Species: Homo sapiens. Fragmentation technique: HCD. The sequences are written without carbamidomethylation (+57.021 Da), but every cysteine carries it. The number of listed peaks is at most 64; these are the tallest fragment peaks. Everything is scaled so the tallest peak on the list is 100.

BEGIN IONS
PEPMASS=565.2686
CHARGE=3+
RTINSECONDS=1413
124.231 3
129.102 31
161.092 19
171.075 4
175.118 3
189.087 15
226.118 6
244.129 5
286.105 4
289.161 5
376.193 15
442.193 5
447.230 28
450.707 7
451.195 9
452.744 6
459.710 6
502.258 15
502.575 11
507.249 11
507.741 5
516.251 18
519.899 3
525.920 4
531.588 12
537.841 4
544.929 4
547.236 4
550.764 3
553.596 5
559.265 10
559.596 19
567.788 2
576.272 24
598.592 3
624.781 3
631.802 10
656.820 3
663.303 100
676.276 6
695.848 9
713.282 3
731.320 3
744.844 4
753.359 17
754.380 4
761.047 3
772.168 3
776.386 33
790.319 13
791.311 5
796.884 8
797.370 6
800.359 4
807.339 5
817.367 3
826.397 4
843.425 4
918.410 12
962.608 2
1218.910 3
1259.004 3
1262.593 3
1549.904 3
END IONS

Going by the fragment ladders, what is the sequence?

The precursor at m/z 565.2686 with charge 3+ has a neutral mass of 1692.784 Da.

The y series goes from the C-terminus, and its starting value is water plus a proton (19.018):
y1 175.118: +156.100 = R
y? 289.161: +114.043 = tentatively N, or G + G
y? 376.193: +87.032 = S
y? 447.230: +71.037 = A
y? 576.272: +129.042 = E
y? 663.303: +87.031 = S
y? 776.386: +113.083 = L/I
y? 1262.593: +486.207 = unidentified residues
Delta (MH+ - last y): 431.20 = unidentified residues

b-ion series, N-terminus onward, starting at 1.007 (a proton):
b2 189.087: +188.080 = a gap (could be G + M, or S + T, in either order)
b? 547.236: +358.149 = unidentified residues
b? 676.276: +129.040 = E
b? 790.319: +114.043 = N
b? 918.410: +128.091 = K

b 189.087 plus y 1262.593 differs from the neutral mass plus two protons by 243.12 = a gap (could be D + K, or G + W, or R + S, in either order)
b 547.236 plus y 1262.593 differs from the neutral mass plus two protons by 115.03 = D

Combined: (188.080 Da)(243.12 Da)DENKLSEAS(114.043 Da)R. These steps give only the mass of each gap. L stands for leucine or isoleucine, which have the same mass.

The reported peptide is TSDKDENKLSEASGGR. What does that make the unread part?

TS weighs 188.080, for the gap of 188.080.
DK weighs 243.122, for the gap of 243.12.
GG weighs 114.043, for the gap of 114.043.
Calculated mass 1692.791 Da; observed 1692.784 Da.

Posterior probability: 99%
Ion assignments:
663.303  y7
776.386  y8
447.230  y5
576.272  y6
161.092  a2
559.596  prec-NH3+++
516.251  b9++
753.359  y14++
376.193  y4
189.087  b2
790.319  b7
918.410  b8
531.588  y15+++
507.249  b9-H2O++
502.575  y14+++
559.265  prec-H2O+++
631.802  y12++
451.195  b8-NH3++
695.848  y13++
796.884  y15++
450.707  b8-H2O++
676.276  b6
459.710  b8++
452.744  y9++
507.741  b9-NH3++
244.129  DK internal
289.161  y3
171.075  b2-H2O
744.844  y14-NH3++
286.105  b3-H2O
547.236  b5
550.764  b10-H2O++
1262.593  y12
175.118  y1